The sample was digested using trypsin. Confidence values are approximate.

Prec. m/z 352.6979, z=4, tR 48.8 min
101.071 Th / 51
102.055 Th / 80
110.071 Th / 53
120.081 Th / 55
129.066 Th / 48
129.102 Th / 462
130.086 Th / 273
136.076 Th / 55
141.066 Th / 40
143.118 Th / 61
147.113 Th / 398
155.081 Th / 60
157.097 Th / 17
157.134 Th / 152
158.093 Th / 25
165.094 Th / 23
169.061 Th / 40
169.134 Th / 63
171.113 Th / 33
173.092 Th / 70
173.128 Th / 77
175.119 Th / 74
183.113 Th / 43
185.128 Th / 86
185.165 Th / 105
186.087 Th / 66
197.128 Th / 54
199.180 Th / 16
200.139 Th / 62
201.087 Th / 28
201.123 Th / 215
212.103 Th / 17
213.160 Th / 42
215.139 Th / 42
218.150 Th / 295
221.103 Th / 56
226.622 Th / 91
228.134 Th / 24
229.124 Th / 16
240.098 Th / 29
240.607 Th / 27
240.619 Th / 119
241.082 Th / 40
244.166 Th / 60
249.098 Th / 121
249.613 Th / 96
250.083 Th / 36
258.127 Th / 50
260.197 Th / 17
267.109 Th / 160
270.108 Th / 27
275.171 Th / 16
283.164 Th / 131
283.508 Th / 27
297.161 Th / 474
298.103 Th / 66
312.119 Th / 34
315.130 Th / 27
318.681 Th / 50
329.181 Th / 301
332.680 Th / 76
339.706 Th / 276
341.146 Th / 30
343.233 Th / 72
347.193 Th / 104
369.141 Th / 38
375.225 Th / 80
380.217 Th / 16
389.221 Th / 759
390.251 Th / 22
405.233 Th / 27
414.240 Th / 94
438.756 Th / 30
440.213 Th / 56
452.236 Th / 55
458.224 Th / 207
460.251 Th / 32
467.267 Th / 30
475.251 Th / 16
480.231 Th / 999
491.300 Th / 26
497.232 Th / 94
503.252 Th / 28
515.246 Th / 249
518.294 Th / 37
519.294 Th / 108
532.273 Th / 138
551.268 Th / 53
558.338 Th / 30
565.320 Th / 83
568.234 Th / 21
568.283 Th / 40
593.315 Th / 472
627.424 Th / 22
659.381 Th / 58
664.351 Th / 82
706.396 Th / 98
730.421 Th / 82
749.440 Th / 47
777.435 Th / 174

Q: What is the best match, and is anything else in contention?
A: GREHILAVGQEAK
Confidence in the match: firm

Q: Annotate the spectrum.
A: 101.071 imm. Q | 102.055 imm. E | 110.071 imm. H | 129.102 y1-H2O | 130.086 y1-NH3 | 143.118 internal AV-CO | 147.113 y1 | 157.097 internal VG | 157.134 internal LA-CO | 158.093 internal GQ-CO | 165.094 y3-H2O++ | 171.113 internal AV | 173.092 internal EA-CO | 185.128 internal LA | 186.087 internal GQ | 200.139 y2-H2O | 201.087 internal EA | 201.123 y2-NH3 | 218.150 y2 | 228.134 internal AVG | 229.124 y4-H2O++ | 240.619 b4++ | 249.098 internal EH-H2O | 258.127 y5-NH3++ | 267.109 internal EH | 297.161 b5++ | 315.130 internal GQE | 329.181 y3-H2O | 347.193 y3 | 380.217 b7-H2O++ | 389.221 b7++ | 438.756 b8++ | 452.236 a4 | 458.224 y4-NH3 | 467.267 b9++ | 475.251 y4 | 480.231 b4 | 515.246 y5-NH3 | 532.273 y5 | 565.320 a5 | 593.315 b5 | 706.396 b6 | 749.440 a7 | 777.435 b7

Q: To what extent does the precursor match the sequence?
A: Error -0.4 ppm vs. calculated m/z 352.6980.